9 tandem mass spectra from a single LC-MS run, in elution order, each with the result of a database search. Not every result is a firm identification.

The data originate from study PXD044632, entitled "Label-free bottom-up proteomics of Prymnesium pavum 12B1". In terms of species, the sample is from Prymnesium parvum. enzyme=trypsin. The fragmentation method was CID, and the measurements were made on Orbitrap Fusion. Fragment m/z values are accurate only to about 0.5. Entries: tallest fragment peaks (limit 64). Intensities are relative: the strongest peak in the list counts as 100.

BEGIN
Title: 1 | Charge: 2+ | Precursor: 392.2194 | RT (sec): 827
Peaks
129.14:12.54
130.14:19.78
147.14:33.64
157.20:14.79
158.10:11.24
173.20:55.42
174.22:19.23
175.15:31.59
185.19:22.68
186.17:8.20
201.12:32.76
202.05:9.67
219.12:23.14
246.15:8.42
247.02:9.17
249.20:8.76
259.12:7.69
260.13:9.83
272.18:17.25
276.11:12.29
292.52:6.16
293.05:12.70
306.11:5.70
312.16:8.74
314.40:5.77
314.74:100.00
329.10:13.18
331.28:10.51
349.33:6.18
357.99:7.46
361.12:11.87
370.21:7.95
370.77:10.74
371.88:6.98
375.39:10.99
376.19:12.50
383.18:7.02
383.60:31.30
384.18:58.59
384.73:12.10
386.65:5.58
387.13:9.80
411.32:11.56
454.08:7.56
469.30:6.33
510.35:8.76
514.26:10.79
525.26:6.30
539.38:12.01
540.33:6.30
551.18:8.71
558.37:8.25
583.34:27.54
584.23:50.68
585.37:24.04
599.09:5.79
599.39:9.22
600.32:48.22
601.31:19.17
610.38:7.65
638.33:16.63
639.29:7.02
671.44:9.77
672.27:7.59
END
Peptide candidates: none found

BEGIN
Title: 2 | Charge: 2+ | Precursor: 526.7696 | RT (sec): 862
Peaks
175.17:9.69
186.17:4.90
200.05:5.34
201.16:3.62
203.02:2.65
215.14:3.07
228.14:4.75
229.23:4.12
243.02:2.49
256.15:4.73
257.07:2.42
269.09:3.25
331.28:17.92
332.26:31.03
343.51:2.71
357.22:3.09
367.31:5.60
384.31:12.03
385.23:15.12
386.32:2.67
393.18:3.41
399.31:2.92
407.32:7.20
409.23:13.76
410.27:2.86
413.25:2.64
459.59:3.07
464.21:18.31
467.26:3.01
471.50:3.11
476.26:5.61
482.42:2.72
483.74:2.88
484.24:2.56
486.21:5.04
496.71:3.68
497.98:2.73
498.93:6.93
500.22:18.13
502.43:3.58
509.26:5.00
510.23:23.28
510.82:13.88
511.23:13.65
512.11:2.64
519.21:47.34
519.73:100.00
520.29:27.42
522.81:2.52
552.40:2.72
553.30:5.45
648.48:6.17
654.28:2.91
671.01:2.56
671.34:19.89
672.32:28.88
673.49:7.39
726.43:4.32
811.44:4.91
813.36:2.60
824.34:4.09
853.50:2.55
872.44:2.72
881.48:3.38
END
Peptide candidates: unidentified

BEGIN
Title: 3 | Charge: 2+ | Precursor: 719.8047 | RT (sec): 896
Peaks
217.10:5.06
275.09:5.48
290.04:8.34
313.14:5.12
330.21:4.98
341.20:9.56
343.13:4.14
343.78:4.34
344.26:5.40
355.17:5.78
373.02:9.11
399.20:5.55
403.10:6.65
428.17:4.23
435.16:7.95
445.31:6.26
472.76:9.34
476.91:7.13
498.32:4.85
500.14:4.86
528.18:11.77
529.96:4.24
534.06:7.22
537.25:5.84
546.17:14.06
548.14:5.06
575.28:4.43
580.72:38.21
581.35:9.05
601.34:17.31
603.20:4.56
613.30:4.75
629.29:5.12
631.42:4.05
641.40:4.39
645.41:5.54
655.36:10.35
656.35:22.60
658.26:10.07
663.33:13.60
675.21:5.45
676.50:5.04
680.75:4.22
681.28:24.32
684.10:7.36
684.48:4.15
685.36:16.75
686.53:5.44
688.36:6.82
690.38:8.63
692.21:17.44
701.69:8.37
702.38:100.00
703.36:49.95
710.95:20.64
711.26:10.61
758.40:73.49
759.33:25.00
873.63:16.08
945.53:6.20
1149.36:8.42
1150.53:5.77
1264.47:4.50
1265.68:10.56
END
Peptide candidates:
1. YDSEADPNKEDR [0.95]
Modifications: none | Precursor mass error: -4.1 ppm | Source protein: Mitochondrial import inner membrane translocase subunit TIM50 (AB1Y20_012849, A0AB34ILT3) | Taxon: Prymnesium parvum
Fragment assignments: y2 +DR (290.04), y6 (758.40), y7 +D (873.63), y8^2+ +A (472.76), y9^2+ +E (537.25), y10^2+ +S (580.72), b6 (681.28), b10 (1149.36), b11 +D (1264.47), b5-H2O (548.14), b6-H2O (663.33), precursor-H2O^2+ (710.95), y6 M+1 (759.33), b10 M+1 (1150.53)

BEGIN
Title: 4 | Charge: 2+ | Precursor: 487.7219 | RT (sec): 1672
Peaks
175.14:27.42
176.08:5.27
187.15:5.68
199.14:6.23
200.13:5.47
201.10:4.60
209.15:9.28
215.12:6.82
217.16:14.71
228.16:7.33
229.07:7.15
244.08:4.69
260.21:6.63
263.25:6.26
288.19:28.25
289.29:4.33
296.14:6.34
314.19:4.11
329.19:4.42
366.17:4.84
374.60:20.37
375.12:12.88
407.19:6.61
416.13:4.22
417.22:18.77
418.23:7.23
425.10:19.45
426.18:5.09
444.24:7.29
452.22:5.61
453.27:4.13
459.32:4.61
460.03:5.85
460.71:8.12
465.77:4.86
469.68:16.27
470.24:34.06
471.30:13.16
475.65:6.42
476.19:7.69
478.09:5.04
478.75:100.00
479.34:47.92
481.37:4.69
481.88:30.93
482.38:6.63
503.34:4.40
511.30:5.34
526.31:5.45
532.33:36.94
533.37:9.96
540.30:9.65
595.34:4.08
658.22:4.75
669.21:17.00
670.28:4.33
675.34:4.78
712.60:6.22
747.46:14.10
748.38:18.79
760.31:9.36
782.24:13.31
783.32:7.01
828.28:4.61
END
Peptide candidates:
1. EPSEDELR [0.95]
Modifications: none | Precursor mass error: -6.2 ppm | Source protein: PSI-F (AB1Y20_010260, A0AB34K6P2) | Taxon: Prymnesium parvum
Fragment assignments: y1 +R (175.14), y2 +L (288.19), y3 +E (417.22), y4 +D (532.33), y6 +SE (748.38), b3 +EPS (314.19), b2-H2O (209.15), b3-H2O (296.14), b4-H2O (425.10), b5-H2O (540.30), b6-H2O (669.21), a2 (199.14), precursor-H2O^2+ (478.75), y3 M+1 (418.23), b4-H2O M+1 (426.18), y4 M+1 (533.37), b6-H2O M+1 (670.28)

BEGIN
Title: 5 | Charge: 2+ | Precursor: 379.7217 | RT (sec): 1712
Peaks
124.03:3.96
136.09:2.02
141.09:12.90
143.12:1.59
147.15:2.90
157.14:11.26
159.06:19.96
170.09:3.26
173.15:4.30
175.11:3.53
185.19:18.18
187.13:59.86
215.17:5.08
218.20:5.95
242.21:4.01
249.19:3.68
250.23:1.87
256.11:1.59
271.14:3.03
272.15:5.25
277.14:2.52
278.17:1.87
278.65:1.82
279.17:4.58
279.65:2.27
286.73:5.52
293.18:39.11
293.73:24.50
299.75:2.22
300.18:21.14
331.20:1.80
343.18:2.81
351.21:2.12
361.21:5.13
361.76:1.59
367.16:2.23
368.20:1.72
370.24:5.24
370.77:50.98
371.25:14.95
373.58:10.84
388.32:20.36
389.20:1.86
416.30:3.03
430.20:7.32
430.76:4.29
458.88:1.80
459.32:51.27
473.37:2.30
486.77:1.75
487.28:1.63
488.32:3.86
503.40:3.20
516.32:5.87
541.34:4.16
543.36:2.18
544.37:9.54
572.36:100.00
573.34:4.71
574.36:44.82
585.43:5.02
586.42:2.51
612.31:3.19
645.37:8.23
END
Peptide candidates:
1. GEIAGIAK [0.95]
Modifications: none | Precursor mass error: -6.0 ppm | Source protein: Uncharacterized protein (AB1Y20_009951, A0AB34K5Z0) | Taxon: Prymnesium parvum
Fragment assignments: y1 +K (147.15), y2 +A (218.20), y4 +GI (388.32), y5 +A (459.32), y6 +I (572.36), b2 +GE (187.13), b3 +I (300.18), b6 +AGI (541.34), b7 +A (612.31), a2 (159.06), a3 (272.15), precursor-H2O^2+ (370.77), y4 M+1 (389.20), y6 M+1 (573.34)

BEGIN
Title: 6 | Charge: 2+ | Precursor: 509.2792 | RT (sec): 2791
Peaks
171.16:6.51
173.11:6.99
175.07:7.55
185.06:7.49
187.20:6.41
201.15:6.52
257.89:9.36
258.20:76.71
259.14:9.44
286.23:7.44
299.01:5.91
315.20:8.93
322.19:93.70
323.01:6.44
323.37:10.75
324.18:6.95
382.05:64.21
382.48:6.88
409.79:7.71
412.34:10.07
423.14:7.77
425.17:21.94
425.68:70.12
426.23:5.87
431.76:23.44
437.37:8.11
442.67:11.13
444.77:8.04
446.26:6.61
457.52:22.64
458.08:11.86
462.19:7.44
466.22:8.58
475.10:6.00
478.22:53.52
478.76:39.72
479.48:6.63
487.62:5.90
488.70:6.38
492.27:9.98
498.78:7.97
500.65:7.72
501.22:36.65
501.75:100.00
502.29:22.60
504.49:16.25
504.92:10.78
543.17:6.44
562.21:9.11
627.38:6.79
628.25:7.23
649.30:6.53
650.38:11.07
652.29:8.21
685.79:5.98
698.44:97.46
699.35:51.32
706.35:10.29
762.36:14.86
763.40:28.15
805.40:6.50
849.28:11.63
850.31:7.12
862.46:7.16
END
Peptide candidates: not identified

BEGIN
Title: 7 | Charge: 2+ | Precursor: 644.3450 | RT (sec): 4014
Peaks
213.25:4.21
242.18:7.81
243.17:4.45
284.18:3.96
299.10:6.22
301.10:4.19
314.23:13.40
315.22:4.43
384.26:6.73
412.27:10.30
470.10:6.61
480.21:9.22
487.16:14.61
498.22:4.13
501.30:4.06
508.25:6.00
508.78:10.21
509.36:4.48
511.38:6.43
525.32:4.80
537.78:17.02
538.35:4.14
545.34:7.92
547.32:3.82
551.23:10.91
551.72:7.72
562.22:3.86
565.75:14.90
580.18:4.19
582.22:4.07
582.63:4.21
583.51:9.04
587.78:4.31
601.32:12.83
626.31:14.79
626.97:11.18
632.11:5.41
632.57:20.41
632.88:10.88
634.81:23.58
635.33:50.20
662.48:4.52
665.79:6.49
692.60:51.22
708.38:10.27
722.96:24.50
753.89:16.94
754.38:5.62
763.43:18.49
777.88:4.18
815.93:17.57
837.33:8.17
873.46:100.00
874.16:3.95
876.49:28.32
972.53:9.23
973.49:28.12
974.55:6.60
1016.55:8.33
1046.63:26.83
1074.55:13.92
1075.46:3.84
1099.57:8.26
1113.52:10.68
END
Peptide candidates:
1. LQGILTDSDVAR [0.98]
Modifications: none | Precursor mass error: -5.9 ppm | Source protein: CBS domain-containing protein (AB1Y20_006638, A0AB34IXX4) | Taxon: Prymnesium parvum
Fragment assignments: y5 (547.32), y6 +D (662.48), y7 +T (763.43), y8 +L (876.49), y10 +GI (1046.63), y11^2+ +Q (587.78), b2 +LQ (242.18), b3 +G (299.10), b4 +I (412.27), b5 +L (525.32), b6 +T (626.31), b11 (1113.52), y9-NH3 (972.53), b5-NH3 (508.25), a4 (384.26), precursor-H2O^2+ (635.33)

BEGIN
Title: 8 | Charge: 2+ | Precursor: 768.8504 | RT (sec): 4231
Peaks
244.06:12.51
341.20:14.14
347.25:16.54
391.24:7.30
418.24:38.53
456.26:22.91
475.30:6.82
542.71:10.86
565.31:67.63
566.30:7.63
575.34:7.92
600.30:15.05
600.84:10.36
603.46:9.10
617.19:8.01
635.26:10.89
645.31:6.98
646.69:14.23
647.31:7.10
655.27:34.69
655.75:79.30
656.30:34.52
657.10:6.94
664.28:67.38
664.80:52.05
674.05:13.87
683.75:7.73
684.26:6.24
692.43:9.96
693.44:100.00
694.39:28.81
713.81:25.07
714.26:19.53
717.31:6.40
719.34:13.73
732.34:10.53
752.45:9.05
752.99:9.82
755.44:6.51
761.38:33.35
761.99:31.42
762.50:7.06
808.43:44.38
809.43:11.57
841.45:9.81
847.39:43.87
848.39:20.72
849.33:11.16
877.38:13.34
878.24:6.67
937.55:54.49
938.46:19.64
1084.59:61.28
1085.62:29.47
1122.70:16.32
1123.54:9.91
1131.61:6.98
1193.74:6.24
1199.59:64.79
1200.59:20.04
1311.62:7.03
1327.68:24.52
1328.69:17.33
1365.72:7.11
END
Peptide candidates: no confident match

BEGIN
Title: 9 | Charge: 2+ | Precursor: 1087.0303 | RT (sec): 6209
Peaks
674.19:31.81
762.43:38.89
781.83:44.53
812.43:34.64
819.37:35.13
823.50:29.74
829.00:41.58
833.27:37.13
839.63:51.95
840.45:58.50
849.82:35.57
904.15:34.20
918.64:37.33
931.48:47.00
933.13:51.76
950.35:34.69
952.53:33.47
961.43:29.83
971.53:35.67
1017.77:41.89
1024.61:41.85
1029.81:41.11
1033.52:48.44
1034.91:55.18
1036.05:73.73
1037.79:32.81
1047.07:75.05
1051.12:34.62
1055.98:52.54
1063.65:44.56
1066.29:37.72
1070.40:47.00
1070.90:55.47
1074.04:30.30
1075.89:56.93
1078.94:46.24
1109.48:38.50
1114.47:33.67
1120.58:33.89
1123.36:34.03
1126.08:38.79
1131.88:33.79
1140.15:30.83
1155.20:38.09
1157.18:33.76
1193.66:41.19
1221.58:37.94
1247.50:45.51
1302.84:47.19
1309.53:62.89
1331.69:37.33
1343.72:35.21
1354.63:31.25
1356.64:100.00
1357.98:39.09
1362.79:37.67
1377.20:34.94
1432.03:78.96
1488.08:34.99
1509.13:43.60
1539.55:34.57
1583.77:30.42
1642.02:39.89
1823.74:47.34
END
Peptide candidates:
1. M[+15.9949]LGFVHGLRSC[+57.0215]SSWAHRR [0.60]
Fragment assignments: y6 (812.43), y10 (1302.84), b10 (1114.47)